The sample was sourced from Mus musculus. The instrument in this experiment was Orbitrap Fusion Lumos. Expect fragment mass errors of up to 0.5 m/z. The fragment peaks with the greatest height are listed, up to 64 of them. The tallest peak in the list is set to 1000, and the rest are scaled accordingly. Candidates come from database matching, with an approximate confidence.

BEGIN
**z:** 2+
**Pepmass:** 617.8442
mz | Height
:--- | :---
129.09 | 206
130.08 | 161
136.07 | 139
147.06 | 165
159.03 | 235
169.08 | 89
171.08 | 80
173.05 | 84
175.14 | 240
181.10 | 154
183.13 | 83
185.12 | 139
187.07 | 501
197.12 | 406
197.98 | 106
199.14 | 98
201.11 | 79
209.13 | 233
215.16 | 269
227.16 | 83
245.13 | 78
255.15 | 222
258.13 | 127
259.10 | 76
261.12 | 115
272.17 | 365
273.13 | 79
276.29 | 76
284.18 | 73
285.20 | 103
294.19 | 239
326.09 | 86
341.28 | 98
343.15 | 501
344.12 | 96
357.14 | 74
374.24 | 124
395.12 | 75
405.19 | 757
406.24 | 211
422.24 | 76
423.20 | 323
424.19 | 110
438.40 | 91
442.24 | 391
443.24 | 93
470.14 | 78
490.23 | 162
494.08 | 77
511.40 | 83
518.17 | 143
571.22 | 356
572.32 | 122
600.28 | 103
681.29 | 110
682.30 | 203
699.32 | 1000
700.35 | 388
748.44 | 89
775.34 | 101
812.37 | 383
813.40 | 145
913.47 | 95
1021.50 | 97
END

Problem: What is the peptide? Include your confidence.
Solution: [Ammonia-loss]-QPLTIQEVAPR
Confidence: 0.99

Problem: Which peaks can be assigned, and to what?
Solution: {"175.14": "y(1)", "181.10": "a(2)", "209.13": "b(2)", "255.15": "y(2)-NH3", "272.17": "y(2)", "294.19": "a(3)", "343.15": "y(3)", "395.12": "a(4)", "405.19": "b(4)-H2O", "423.20": "b(4)", "442.24": "y(4)", "443.24": "y(4) M+1", "518.17": "b(5)-H2O", "571.22": "y(5)", "572.32": "y(5) M+1", "681.29": "y(6)-H2O", "682.30": "y(6)-NH3", "699.32": "y(6)", "700.35": "y(6) M+1", "775.34": "b(7)-H2O", "812.37": "y(7)", "813.40": "y(7) M+1", "913.47": "y(8)"}